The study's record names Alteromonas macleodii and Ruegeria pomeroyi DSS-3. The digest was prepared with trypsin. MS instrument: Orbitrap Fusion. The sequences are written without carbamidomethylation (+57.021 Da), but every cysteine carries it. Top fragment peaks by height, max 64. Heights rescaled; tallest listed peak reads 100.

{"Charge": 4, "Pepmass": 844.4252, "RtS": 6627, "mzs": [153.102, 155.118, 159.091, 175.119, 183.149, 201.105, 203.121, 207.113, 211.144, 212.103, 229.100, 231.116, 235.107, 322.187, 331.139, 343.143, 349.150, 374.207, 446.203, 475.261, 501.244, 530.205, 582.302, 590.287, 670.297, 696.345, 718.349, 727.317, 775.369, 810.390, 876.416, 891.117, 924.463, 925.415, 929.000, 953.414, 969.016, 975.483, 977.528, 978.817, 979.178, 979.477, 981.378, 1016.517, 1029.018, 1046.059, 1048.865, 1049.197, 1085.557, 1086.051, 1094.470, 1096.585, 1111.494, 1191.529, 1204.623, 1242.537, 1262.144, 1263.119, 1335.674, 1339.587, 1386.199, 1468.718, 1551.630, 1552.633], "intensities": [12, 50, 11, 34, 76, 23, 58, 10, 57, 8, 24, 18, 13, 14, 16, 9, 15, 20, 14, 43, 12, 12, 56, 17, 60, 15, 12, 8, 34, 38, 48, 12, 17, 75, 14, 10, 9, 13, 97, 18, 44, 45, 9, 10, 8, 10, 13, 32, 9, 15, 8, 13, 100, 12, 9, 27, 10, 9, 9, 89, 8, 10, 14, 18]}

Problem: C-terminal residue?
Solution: Arginine (R)

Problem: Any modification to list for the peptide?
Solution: None.

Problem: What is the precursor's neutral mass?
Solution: (m/z − 1.00728) × 4 = 3373.672 Da.

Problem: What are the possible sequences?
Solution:
- VMPLYTFDTDTHPPIRYPAALVTGQDSAAAR (very strong, 99%)

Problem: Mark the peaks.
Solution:
175.119 y(1)
203.121 a(2)
231.116 b(2)
374.207 internal PLY
475.261 y(5)
590.287 y(6)
718.349 y(7)
775.369 y(8)
876.416 y(9)
924.463 y(26)³⁺
929.000 y(18)²⁺
969.016 y(19)-NH3²⁺
975.483 y(10)
977.528 y(19)²⁺
978.817 y(27)³⁺
1016.517 y(28)³⁺
1046.059 y(20)²⁺
1048.865 y(29)³⁺
1049.197 y(29)³⁺ 13C
1096.585 y(21)²⁺
1204.623 y(23)²⁺
1262.144 y(24)²⁺
1335.674 y(25)²⁺
1386.199 y(26)²⁺
Probable co-eluting peptide: FSNPMWDNNPYFR [z=2] - b(2) 235.107, y(2) 322.187, b(3) 349.150, b(4) 446.203, y(4) 582.302, y(5) 696.345, y(6) 810.390, y(7) 925.415, y(8) 1111.494, y(9) 1242.537, y(10) 1339.587